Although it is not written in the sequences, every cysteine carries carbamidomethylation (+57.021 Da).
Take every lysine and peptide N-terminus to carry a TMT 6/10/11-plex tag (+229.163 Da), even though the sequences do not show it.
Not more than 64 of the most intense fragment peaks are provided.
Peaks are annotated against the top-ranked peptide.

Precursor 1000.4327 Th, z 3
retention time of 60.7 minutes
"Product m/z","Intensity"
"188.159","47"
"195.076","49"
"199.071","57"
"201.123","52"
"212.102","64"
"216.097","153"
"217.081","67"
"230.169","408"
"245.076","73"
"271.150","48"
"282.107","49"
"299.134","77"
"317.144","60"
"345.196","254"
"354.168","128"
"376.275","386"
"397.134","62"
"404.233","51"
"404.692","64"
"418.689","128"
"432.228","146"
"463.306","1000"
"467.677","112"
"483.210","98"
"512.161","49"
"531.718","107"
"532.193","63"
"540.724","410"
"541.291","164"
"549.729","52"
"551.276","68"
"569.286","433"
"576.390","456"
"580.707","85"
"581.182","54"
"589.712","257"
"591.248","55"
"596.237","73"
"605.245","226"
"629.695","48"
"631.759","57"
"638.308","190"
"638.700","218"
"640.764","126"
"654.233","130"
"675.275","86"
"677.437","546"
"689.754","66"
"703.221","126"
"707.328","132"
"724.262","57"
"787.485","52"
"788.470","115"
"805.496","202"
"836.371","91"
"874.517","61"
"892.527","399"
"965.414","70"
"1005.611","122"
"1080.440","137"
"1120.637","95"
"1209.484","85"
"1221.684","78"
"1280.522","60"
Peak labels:
376.28	y1
463.31	y2
576.39	y3
677.44	y4
805.50	y5
892.53	y6
1005.61	y7
1120.64	y8
1221.68	y9
345.20	b1
432.23	b2
569.29	b3
581.18	b7 2+
638.70	b8 2+
703.22	b9 2+
787.49	y5-H2O
788.47	y5-NH3
874.52	y6-H2O
551.28	b3-H2O
638.31	b4-H3PO4
467.68	b6-H3PO4 2+
589.71	b8-H3PO4 2+
629.70	b8-H2O 2+
654.23	b9-H3PO4 2+
689.75	b10-H3PO4 2+
404.23	a2
541.29	a3
199.07	int TD-H2O
201.12	int LS
216.10	int SQ
217.08	int TD
245.08	int ED
299.13	int SQT-H2O
317.14	int SQT
230.17	intact tag
Match: DSHS(ph)S(ph)EEDEASSQTDLSQTISK (99%)
Theoretical neutral mass: 2998.2735 Da
Bonds covered: 15 of 21
Protein: Torsin-1A-interacting protein 1 (TOR1AIP1, Q5JTV8)
Organism: Homo sapiens
Neutral mass: 2998.276 Da

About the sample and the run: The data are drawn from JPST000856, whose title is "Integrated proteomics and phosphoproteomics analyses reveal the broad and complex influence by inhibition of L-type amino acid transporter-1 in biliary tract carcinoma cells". The sample derives from Homo sapiens. Conditions of this sample: strain: KKU-213; material: biliary tract cancer cells; extract: IMAC phosphopeptide enrichment. Digestion protease: trypsin. MS used: Q Exactive.